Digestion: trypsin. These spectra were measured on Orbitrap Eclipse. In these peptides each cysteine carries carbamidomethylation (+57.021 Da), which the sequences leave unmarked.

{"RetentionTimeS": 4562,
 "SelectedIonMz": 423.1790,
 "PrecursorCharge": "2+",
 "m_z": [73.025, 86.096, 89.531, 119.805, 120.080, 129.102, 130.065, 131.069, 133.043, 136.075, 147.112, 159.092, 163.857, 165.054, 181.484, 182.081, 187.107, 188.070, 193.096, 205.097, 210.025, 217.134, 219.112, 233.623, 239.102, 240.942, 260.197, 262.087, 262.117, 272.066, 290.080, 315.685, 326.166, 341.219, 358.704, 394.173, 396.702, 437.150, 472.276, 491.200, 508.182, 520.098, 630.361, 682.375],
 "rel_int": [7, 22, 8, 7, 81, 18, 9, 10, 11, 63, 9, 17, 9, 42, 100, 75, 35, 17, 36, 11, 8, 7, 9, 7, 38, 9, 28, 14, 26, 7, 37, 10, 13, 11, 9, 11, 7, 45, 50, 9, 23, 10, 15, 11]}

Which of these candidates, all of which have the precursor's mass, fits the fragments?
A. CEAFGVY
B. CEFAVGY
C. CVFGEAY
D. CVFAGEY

CEFAVGY (B).

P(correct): 0.98
Peak identities: imm. F = 120.080, y1 = 182.081, imm. Y = 136.075, b3 = 437.150, y2 = 239.102, b2 = 290.080, b4 = 508.182, a2 = 262.087, a1 = 133.043, b2-H2O = 272.066